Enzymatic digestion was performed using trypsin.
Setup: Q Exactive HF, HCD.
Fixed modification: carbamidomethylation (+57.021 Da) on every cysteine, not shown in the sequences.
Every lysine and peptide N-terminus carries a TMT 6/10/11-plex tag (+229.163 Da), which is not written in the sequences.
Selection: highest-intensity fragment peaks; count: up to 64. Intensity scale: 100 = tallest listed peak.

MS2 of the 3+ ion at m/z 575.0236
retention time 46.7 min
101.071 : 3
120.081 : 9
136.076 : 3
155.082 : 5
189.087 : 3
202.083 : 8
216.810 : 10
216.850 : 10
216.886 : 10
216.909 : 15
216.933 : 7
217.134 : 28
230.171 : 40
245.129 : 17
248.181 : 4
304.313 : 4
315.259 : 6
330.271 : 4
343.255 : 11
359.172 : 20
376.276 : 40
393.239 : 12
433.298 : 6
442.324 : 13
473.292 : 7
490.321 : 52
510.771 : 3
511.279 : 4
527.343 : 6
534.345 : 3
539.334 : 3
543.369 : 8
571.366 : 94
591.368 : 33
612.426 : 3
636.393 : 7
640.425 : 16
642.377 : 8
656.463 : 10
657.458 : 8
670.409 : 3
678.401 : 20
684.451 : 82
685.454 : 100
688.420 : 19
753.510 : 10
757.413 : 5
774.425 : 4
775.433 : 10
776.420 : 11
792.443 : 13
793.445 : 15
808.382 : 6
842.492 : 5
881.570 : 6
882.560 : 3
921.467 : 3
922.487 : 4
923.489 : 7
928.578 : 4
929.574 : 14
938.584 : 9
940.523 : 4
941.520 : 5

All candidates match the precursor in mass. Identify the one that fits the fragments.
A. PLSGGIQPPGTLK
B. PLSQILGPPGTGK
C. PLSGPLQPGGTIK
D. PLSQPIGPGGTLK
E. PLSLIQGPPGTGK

Answer: E (PLSLIQGPPGTGK).

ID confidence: 0.99
Fragment assignments:
- 376.276: y1
- 230.171: cleaved tag
- 591.368: y4
- 688.420: y5
- 640.425: b4
- 393.239: y6++
- 753.510: b5
- 938.584: b7
- 642.377: y11++
- 433.298: y2
- 527.343: b3
- 881.570: b6
- 842.492: y7
- 612.426: a4
- 670.409: y5-H2O
- 534.345: y3
- 101.071: imm. Q